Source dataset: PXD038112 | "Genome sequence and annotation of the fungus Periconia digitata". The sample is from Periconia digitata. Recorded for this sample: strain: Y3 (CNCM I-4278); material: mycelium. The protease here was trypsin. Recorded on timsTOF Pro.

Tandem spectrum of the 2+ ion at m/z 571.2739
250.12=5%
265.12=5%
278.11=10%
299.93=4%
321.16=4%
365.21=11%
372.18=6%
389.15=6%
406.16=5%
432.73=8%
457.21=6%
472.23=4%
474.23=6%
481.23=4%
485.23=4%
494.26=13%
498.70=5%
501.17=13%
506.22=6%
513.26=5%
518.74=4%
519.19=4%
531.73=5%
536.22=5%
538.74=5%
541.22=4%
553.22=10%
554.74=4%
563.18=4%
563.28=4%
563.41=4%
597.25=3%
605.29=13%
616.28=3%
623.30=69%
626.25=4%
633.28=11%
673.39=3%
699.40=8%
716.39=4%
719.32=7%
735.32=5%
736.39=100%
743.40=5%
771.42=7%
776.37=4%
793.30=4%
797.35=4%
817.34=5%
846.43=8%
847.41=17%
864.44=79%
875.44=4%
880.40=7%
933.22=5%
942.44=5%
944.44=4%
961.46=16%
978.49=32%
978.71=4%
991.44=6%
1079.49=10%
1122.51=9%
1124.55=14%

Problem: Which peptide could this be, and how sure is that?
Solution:
1. YNQIEEFAK, very high

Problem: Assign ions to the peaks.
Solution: 250.12 a2, 278.11 b2, 365.21 y3, 389.15 b3-NH3, 406.16 b3, 432.73 y7^2, 481.23 y8-NH3^2, 485.23 internal-NQIE, 494.26 y4, 605.29 y5-H2O, 623.30 y5, 736.39 y6, 846.43 y7-H2O, 847.41 y7-NH3, 864.44 y7, 961.46 y8-NH3, 978.49 y8

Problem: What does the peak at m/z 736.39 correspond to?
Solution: m/z 736.39 = y6; the last 6 residues (IEEFAK), charge 1+.

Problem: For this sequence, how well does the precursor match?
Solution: Calculated m/z 571.2798 implies an error of -10.4 ppm.

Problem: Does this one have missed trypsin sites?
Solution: No.

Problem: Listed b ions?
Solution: b2 and b3.